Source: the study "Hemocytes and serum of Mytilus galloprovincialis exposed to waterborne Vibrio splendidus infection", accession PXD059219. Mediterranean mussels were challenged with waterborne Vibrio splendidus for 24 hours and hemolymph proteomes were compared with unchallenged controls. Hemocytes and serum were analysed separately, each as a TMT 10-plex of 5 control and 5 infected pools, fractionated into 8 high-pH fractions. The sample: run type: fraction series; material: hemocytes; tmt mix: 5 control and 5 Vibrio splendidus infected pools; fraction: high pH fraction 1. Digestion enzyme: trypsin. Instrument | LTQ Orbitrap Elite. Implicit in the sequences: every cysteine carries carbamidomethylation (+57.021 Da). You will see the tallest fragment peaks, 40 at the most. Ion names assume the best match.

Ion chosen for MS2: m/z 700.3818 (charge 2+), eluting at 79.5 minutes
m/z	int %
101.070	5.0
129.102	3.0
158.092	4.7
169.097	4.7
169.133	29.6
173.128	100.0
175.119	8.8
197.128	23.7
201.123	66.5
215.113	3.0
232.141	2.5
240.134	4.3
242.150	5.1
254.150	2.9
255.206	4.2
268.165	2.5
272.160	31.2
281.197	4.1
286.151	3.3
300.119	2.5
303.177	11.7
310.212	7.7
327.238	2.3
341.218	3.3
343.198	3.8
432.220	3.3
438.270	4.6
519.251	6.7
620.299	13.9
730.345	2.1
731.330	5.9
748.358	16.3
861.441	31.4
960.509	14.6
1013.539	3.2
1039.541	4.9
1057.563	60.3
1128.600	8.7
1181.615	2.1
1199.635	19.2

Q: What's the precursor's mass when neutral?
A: 1398.749 Da. Working: subtract the proton mass 1.00728 from the m/z, then multiply by 2.

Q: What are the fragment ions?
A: y1+ 175.119, y2+ 232.141, y3+ 303.177, y4+ 432.220, y5+ 519.251, y6+ 620.299, y7+ 748.358, y8+ 861.441, y9+ 960.509, y10+ 1057.563, y11+ 1128.600, y12+ 1199.635, b2+ 201.123, b3+ 272.160, b4+ 343.198, y1-NH3+ 158.092, y2-NH3+ 215.113, y3-NH3+ 286.151, y7-H2O+ 730.345, y7-NH3+ 731.330, b3-H2O+ 254.150, a2+ 173.128, int. AP 169.097, int. PV-CO 169.133, int. PV 197.128, int. AAP 240.134, int. LQ 242.150, int. APV 268.165, int. PVL 310.212, int. VLQ 341.218, int. PVLQ 438.270, Imm-Q 101.070

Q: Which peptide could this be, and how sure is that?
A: TVAAPVLQTSEAGR (99%)

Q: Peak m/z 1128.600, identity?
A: m/z 1128.600 is y11+: the last 11 residues (APVLQTSEAGR), charge 1+.

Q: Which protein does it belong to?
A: Eukaryotic translation initiation factor 4H (MGAL_10B006595, A0A8B6C3A0), residues 256 to 269.

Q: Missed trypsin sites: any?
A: None were missed.